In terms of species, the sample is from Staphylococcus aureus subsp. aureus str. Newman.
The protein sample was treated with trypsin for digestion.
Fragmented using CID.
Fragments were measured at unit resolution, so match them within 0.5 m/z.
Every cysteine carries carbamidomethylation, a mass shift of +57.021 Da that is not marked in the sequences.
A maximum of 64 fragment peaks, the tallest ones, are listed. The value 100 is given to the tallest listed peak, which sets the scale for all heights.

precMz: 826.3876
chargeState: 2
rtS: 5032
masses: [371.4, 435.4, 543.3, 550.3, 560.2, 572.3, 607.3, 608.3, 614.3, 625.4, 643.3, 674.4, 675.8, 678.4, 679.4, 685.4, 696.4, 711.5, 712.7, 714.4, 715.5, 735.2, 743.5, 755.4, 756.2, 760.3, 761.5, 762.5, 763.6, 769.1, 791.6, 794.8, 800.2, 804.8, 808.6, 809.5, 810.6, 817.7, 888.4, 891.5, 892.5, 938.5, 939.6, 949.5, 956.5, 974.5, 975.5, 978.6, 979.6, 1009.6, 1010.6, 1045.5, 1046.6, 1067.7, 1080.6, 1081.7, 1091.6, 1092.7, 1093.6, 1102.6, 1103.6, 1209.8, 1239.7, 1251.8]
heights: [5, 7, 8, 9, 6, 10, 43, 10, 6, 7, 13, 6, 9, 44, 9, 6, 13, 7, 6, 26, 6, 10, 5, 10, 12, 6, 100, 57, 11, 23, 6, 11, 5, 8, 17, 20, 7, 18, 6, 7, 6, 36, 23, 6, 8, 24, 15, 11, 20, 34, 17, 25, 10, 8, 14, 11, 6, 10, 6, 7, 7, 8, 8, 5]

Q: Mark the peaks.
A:
* 435.4 = y3 +LM(+15.99)R
* 550.3 = y4 +D
* 607.3 = y5 +G
* 678.4 = y6 +A
* 938.5 = y8 +IF
* 1009.6 = y9 +A
* 1080.6 = y10 +A
* 755.4 = y15++
* 572.3 = b7
* 643.3 = b8 +A
* 714.4 = b9 +A
* 974.5 = b11 +IF
* 1045.5 = b12 +A
* 1102.6 = b13 +G
* 625.4 = b8-H2O
* 696.4 = b9-H2O
* 809.5 = b10-H2O
* 956.5 = b11-H2O
* 817.7 = precursor-H2O++
* 608.3 = y5 isotope
* 679.4 = y6 isotope
* 715.5 = b9 isotope
* 810.6 = b10-H2O isotope
* 939.6 = y8 isotope
* 975.5 = b11 isotope
* 1010.6 = y9 isotope
* 1046.6 = b12 isotope
* 1081.7 = y10 isotope

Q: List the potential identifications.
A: AAAGGDEAAIFAGDLM(+15.99)R (99%)

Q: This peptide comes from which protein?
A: Peptide chain release factor 1 (prfA, A6QIW2), residues 116 to 132.